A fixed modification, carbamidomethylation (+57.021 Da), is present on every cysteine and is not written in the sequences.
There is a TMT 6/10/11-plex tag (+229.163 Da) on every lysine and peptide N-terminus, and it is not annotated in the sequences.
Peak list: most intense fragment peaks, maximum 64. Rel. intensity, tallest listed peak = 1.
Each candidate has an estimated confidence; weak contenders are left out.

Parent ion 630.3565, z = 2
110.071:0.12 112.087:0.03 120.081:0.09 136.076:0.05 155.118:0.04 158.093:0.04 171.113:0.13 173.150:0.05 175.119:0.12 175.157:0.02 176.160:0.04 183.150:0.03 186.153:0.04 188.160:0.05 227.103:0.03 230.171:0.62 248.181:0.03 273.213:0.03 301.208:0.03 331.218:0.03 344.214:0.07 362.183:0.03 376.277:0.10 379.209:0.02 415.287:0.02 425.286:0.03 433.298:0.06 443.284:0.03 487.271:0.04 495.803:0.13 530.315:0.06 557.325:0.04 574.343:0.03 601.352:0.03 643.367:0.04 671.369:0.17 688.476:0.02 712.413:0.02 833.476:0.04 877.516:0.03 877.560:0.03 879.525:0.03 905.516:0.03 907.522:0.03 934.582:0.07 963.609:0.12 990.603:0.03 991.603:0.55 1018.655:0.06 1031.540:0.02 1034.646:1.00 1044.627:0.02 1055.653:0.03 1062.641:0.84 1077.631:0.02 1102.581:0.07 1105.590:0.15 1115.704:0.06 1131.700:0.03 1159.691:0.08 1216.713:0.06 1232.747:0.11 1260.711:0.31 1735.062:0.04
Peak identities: 175.119 -> y(1) +R; 379.209 -> y(3) +FG; 344.214 -> b(1) +N; 443.284 -> b(2) +V; 557.325 -> b(3) +N; 671.369 -> b(4) +N; 158.093 -> y(1)-NH3; 362.183 -> y(3)-NH3; 415.287 -> a(2); 112.087 -> imm(R-NH3); 120.081 -> imm(F); 230.171 -> whole tag
Peptide call: NVNNPIFGR
Chance of being right: 0.90
Close rivals: none
Mods: only the fixed ones
Formula: C53[13C]4H91N16[15N]O15
Calculated monoisotopic mass: 1258.6985 Da
Cleavages seen: 6 of 8
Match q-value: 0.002
Organism: Homo sapiens
Measured neutral mass: 1258.698 Da

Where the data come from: Material from Homo sapiens was analysed. Sample conditions: strain: iPSC line with NKX2-1 GFP and SFTPC tdTomato reporters; material: iPSC-derived alveolar epithelial type 2 cells; genotype: doxycycline-inducible KRAS G12D in AAVS1; extract: whole proteome; tmt mix: doxycycline vs vehicle. The peptides result from digestion with trypsin. Spectrometer: Q Exactive HF-X. The peak lists were processed by MaxQuant, which moves fragments of known charge to their 1+ m/z.